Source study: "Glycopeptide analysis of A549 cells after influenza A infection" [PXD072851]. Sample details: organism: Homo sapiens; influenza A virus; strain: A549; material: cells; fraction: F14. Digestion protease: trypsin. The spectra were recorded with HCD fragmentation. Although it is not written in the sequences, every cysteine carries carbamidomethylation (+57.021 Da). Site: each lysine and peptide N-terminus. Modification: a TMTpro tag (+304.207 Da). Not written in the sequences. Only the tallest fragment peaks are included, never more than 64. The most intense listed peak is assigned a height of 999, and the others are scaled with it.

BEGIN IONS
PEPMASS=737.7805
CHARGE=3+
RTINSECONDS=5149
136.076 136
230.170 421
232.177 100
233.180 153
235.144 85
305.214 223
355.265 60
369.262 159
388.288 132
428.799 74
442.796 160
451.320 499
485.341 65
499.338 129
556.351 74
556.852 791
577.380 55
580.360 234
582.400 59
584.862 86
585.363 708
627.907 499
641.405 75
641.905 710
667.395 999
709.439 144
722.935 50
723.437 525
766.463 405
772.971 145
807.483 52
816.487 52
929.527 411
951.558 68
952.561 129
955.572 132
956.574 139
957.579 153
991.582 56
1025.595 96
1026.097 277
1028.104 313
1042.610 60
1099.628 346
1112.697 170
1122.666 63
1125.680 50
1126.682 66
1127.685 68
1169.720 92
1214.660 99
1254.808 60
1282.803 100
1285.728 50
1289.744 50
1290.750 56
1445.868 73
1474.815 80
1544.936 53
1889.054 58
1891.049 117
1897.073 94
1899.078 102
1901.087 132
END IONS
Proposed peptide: KFLDGIYVSEK
Confidence: 99%
PTMs: only the fixed ones
Formula: C85[13C]21H170N16[15N]6O27
Explained intensity: 63%
Source protein: Large ribosomal subunit protein uL6 (RPL9, P32969)
Measured neutral mass: 2210.320 Da
Fragment matches: 667.395 (y3); 556.852 (b4(2+)); 641.905 (b6(2+)); 585.363 (b5(2+)); 723.437 (b7(2+)); 451.320 (y1); 929.527 (y5); 766.463 (y4); 1099.628 (y7); 580.360 (y2); 305.214 (tag ion); 1112.697 (b4); 442.796 (b2(2+)); 369.262 (b1(2+)); 772.971 (b8(2+)); 136.076 (imm(Y)); 499.338 (b3(2+)); 1282.803 (b6); 1214.660 (y8); 1169.720 (b5); 1474.815 (y10); 1445.868 (b7); 1254.808 (a6); 1042.610 (y6); 1544.936 (b8); 816.487 (b9(2+)); 807.483 (b9-H2O(2+))